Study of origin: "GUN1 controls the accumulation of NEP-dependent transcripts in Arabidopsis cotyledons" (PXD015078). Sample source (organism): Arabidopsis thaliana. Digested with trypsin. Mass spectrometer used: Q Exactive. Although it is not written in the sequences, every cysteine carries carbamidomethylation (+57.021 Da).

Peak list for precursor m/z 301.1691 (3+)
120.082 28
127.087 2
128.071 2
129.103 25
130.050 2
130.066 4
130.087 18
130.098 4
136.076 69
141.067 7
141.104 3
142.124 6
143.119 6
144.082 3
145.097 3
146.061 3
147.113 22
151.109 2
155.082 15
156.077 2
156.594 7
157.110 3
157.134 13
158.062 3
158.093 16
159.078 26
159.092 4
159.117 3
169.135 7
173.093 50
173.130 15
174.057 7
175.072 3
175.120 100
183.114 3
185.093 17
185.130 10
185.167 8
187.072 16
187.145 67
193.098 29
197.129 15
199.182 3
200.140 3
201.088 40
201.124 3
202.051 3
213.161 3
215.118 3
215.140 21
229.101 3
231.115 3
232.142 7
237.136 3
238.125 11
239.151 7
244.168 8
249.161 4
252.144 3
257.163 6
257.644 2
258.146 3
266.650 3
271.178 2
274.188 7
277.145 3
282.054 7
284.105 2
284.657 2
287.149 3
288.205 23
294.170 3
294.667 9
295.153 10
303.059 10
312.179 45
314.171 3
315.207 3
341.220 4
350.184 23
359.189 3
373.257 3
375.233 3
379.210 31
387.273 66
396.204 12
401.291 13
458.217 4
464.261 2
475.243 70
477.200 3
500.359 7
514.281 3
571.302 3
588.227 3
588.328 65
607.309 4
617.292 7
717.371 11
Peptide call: LAELYHR 0.99
Matched intensity: 38% | Backbone bonds with an ion: 5 of 6 | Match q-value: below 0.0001 | Source protein: Protein KINESIN LIGHT CHAIN-RELATED 1 (KLCR1, O81629) | Residues: 355-361 | Order not shown by the fragments: L1-A2
Annotated peaks: 136.076 [imm. Y]; 156.594 [y2²⁺]; 157.110 [y1-H2O]; 157.134 [a2]; 158.093 [y1-NH3]; 175.120 [y1]; 185.130 [b2]; 238.125 [y3²⁺]; 294.170 [y2-H2O]; 294.667 [y4²⁺]; 295.153 [y2-NH3]; 312.179 [y2]; 314.171 [b3]; 350.184 [y5-H2O²⁺]; 359.189 [y5²⁺]; 458.217 [y3-NH3]; 475.243 [y3]; 571.302 [y4-NH3]; 588.328 [y4]; 717.371 [y5]